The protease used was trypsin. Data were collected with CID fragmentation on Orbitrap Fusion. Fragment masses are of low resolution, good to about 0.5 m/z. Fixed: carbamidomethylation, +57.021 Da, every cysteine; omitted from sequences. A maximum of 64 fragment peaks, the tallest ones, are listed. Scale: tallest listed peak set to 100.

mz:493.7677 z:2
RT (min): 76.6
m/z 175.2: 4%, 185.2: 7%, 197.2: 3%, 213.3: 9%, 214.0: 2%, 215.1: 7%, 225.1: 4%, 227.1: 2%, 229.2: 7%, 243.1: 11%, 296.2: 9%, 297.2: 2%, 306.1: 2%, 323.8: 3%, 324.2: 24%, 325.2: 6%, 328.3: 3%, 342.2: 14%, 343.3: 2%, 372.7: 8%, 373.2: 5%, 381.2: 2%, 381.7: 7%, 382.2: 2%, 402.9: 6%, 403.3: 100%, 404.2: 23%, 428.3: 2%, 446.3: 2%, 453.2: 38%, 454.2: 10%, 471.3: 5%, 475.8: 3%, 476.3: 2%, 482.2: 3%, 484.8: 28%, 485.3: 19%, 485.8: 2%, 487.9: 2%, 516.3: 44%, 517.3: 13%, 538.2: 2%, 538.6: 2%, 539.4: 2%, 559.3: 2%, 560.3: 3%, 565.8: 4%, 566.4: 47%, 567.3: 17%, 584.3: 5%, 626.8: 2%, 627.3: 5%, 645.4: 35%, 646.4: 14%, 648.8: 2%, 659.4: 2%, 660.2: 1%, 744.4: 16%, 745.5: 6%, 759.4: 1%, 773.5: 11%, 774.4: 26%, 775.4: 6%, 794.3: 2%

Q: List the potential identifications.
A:
  ELVELPMR (99%)

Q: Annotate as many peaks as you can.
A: {"y(1) +R": 175.2, "y(2) +M": 306.1, "y(3) +P": 403.3, "y(4) +L": 516.3, "y(5) +E": 645.4, "y(6) +V": 744.4, "y(6)^2": 372.7, "b(2) +EL": 243.1, "b(3) +V": 342.2, "b(4) +E": 471.3, "b(5) +L": 584.3, "y(5)-H2O": 627.3, "b(2)-H2O": 225.1, "b(3)-H2O": 324.2, "b(4)-H2O": 453.2, "b(5)-H2O": 566.4, "a(2)": 215.1, "p-H2O^2": 484.8, "y(3) iso1": 404.2, "b(4)-H2O iso1": 454.2, "y(4) iso1": 517.3, "b(5)-H2O iso1": 567.3, "y(5) iso1": 646.4, "y(6) iso1": 745.5}

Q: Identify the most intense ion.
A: Ion: y(3). m/z: 403.3. Corresponds to the last 3 residues (PMR), charge 1+.